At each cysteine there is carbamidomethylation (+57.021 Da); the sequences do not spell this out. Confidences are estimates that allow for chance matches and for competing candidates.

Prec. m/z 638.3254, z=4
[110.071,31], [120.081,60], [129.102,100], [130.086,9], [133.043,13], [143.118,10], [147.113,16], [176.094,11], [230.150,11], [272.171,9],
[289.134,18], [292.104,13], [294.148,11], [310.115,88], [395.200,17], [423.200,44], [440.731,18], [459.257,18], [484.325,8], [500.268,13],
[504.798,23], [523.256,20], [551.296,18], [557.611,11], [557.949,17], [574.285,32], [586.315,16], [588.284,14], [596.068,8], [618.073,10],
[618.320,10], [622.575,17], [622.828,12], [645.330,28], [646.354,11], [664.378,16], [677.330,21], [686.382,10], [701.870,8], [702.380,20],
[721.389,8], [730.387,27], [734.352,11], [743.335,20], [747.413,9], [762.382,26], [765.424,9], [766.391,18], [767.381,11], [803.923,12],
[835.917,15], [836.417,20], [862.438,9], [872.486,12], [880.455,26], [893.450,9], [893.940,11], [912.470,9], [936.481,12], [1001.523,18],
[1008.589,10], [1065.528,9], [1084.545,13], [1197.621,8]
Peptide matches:
1. DGHIKITDFGLCKEGIKDGATM(ox)K | 99%
Formula: C109H180N30O36S2
Monoisotopic mass: 2549.2618 Da
Precursor error: +4.2 ppm
Matched intensity: 75%
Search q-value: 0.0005
From protein: RAC-alpha serine/threonine-protein kinase (AKT1, P31749)
Residues: 285-307
Fragment ions:
- immonium H, 110.071
- immonium F, 120.081
- y1-H2O, 129.102
- y1-NH3, 130.086
- immonium C(cam), 133.043
- y1, 147.113
- y2-CH4SO, 230.150
- int(CK), 289.134
- b3-H2O, 292.104
- y2, 294.148
- b3, 310.115
- y3, 395.200
- b4, 423.200
- b8++, 440.731
- y5-CH4SO, 459.257
- y5, 523.256
- b5, 551.296
- y15+++, 557.611
- b15+++, 557.949
- y6-CH4SO, 574.285
- y12-CH4SO++, 645.330
- b6, 664.378
- y12++, 677.330
- y7-CH4SO, 702.380
- y14-CH4SO++, 730.387
- b7-H2O, 747.413
- y14++, 762.382
- b7, 765.424
- y15-CH4SO++, 803.923
- y15++, 835.917
- b15++, 836.417
- b8-H2O, 862.438
- y9-CH4SO, 872.486
- b8, 880.455
- y9, 936.481
- y10-CH4SO, 1001.523
- y10, 1065.528
- b10, 1084.545
- b11, 1197.621

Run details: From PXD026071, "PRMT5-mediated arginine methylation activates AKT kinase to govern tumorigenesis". The biological material was derived from Homo sapiens. HA-AKT1 immunoprecipitated from transfected HEK293T cells, SDS-PAGE band excised, trypsin digested; EASY nLC 1200, C18 50 cm column, 180 min gradient; Orbitrap Fusion Lumos DDA with HCD; MaxQuant search. Sample details: strain: HEK293T; material: cells; genotype: HA-AKT1 overexpression; time: 48 h post transfection; extract: HA immunoprecipitation, AKT1 gel band. Digested with trypsin. The instrument in this experiment was Orbitrap Fusion Lumos; ions were fragmented by HCD.